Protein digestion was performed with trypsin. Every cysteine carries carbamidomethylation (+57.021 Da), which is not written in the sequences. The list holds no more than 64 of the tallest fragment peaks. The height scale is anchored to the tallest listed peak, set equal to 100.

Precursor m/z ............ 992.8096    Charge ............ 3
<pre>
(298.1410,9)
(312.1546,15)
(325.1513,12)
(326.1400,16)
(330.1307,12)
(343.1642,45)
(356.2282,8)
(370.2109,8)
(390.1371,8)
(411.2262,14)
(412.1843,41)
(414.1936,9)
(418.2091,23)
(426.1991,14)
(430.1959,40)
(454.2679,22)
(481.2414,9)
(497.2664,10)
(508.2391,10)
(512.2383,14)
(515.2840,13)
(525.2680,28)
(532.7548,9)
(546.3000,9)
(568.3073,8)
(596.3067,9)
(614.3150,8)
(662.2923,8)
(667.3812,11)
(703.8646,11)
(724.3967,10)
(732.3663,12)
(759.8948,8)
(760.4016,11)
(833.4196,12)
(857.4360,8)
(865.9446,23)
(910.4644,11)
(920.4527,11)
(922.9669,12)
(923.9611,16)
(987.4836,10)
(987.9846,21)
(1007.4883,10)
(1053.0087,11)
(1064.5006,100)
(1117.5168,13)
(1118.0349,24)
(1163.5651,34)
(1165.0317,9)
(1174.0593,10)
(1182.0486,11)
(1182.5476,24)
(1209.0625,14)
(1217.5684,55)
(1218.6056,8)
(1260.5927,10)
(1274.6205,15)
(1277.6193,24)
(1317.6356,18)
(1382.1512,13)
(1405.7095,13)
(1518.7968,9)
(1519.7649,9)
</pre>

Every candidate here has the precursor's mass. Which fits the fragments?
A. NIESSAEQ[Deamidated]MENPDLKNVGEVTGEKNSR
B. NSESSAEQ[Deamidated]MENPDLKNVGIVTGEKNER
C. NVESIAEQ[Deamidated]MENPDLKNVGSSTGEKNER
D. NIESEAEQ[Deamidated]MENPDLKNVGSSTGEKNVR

C, i.e. NVESIAEQ[Deamidated]MENPDLKNVGSSTGEKNER. Looking at matched b and y ions, we get 0 for A, 4 for B, 25 for C and 0 for D.

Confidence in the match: 98%
Marked peaks: 418.2091 = y3+, 546.3000 = y4+, 732.3663 = y6+, 833.4196 = y7+, 920.4527 = y8+, 1007.4883 = y9+, 1064.5006 = y10+, 532.7548 = y10++, 1163.5651 = y11+, 1277.6193 = y12+, 1405.7095 = y13+, 1518.7968 = y14+, 759.8948 = y14++, 865.9446 = y16++, 922.9669 = y17++, 987.4836 = y18++, 1053.0087 = y19++, 1117.5168 = y20++, 1182.0486 = y21++, 1217.5684 = y22++, 1317.6356 = y24++, 1382.1512 = y25++, 343.1642 = b3+, 430.1959 = b4+, 614.3150 = b6+, 1260.5927 = y12-NH3+, 857.4360 = y16-NH3++, 1209.0625 = y22-NH3++, 325.1513 = b3-H2O+, 326.1400 = b3-NH3+, 412.1843 = b4-H2O+, 525.2680 = b5-H2O+, 596.3067 = b6-H2O+, 330.1307 = int AEQ[Deamidated], 390.1371 = int EQ[Deamidated]M, 454.2679 = int PDLK, 667.3812 = int PDLKNV, 760.4016 = y14++ iso1, 987.9846 = y18++ iso1, 1182.5476 = y21++ iso1